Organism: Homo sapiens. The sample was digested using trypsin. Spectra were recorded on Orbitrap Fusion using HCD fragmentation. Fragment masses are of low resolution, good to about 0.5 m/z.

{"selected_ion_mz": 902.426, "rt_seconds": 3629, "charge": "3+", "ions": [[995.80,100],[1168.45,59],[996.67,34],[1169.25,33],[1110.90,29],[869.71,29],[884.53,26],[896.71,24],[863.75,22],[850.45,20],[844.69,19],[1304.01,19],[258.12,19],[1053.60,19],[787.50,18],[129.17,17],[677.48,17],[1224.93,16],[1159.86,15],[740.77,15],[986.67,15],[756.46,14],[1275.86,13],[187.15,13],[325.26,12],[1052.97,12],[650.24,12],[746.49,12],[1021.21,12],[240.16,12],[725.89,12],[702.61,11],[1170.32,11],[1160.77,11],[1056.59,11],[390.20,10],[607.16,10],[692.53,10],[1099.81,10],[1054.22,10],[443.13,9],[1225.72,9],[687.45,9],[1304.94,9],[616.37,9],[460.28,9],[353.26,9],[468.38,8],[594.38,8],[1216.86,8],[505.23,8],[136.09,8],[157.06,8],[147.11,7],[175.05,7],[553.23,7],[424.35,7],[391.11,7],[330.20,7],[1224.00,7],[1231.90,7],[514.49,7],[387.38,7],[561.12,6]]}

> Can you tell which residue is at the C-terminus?
Lysine [K].

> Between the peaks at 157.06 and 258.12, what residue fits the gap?
Observed 101.06, residue mass 101.05, matched to threonine (T).

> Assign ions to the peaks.
147.11 y1 +K, 390.20 y3 +NE, 505.23 y4 +D, 677.48 y6 +AT, 1056.59 y9 +ESY, 995.80 y16++, 1052.97 y17++ +D, 702.61 y17+++, 1110.90 y18++ +D, 740.77 y18+++, 1168.45 y19++ +D, 1224.93 y20++ +I, 850.45 y21+++ +T, 1304.01 y22++ +G, 869.71 y22+++, 157.06 b2 +VG, 258.12 b3 +T, 553.23 b10++, 986.67 y16-H2O++, 240.16 b3-H2O, 353.26 b4-H2O, 129.17 a2 or y1-H2O, 896.71 precursor-H2O+++, 136.09 immonium Y

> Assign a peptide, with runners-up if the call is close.
VGTIDDDPEYRKFLESYATDNEK
ID confidence: firm, 99%

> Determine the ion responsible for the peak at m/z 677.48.
m/z 677.48 represents y6, namely the last 6 residues (ATDNEK), charge 1+.